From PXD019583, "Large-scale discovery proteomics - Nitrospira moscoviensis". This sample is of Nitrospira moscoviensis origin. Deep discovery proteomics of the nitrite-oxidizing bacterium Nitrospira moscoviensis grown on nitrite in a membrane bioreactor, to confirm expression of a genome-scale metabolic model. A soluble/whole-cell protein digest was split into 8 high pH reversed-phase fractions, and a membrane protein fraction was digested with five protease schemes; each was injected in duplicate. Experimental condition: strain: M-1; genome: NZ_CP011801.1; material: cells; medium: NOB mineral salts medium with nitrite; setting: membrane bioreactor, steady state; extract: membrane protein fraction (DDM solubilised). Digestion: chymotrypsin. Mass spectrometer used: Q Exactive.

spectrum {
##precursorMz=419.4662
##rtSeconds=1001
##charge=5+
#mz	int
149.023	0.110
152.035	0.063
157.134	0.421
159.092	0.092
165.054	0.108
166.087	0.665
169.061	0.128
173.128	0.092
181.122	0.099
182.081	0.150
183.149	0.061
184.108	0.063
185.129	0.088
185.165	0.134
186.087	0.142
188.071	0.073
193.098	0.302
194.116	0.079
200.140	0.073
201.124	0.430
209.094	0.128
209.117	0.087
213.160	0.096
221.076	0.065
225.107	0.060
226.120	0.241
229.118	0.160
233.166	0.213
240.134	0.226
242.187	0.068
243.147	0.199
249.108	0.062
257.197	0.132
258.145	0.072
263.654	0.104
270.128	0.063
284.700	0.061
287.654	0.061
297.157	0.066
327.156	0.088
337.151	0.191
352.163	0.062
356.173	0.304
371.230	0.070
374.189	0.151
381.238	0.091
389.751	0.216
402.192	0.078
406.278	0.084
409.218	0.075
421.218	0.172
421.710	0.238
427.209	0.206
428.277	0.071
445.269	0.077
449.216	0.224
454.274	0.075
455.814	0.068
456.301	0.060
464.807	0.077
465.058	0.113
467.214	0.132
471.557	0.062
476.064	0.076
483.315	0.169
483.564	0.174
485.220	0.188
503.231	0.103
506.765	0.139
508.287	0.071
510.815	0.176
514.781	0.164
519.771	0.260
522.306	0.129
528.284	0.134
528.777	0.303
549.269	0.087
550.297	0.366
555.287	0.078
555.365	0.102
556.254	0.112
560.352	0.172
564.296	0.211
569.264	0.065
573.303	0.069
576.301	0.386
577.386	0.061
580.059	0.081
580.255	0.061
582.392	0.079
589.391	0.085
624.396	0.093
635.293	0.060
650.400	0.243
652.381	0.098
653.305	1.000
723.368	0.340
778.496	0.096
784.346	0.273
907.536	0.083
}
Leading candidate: YGQKKIKKVIEKKRTVF (confidence 0.99)
Mods: none
Organism: Nitrospira moscoviensis
Assignments:
y1 166.087
a2 193.098
y5 650.400
y6^2 389.751
y8^2 510.815
y9^2 560.352
y4 522.306
y6 778.496
y10^2 624.396
y6-17^2 381.238
y7 907.536
y14^3 582.392
y7-18^2 445.269
y7^2 454.274